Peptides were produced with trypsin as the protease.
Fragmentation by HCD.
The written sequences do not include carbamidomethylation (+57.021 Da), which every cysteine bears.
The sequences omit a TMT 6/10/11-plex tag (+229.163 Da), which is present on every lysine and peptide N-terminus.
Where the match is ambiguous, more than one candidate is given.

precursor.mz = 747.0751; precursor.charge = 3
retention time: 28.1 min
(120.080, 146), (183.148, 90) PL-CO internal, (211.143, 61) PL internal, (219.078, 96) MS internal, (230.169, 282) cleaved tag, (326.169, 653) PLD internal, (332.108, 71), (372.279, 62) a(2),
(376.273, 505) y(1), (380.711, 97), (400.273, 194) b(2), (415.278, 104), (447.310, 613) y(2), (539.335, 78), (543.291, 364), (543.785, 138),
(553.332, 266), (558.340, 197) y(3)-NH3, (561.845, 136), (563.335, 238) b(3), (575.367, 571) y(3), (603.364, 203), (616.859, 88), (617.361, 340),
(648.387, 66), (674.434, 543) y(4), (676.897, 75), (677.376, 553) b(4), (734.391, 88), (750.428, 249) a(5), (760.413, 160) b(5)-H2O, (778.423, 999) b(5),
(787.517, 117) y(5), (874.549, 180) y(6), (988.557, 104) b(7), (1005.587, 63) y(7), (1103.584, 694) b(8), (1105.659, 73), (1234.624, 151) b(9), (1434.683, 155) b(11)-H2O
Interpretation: GIYNTPLDMMSIVQAK
Estimated confidence: high, 99%
Could also be: none close
Modified residues: only the fixed ones
Calculated monoisotopic mass: 2238.2158 Da
Precursor mass error: -5.5 ppm
Intensity explained: 76%
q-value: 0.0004